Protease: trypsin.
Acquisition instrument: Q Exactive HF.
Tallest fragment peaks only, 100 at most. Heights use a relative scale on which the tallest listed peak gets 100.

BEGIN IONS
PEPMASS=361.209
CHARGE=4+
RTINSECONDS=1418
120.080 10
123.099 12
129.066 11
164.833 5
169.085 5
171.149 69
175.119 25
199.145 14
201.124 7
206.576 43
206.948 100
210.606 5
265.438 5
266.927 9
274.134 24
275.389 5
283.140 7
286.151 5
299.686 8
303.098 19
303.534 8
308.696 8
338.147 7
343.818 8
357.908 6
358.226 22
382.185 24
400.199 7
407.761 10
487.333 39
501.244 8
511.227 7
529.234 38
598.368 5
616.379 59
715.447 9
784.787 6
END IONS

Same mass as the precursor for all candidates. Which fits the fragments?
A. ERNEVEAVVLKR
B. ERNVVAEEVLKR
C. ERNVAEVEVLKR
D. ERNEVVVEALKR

(D)
Matched b and y ion counts: 5 for A, 3 for B, 3 for C and 10 for D.

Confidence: 99%
Assigned peaks:
ion	m/z
internal VV-CO	171.149
y5	616.379
y4	487.333
b4	529.234
y1	175.119
b3-H2O	382.185
y6++	358.226
internal VV	199.145
y7++	407.761
y6	715.447
a4	501.244
y5-H2O++	299.686
y5++	308.696
b4-H2O	511.227
b3	400.199
y5-H2O	598.368
b2	286.151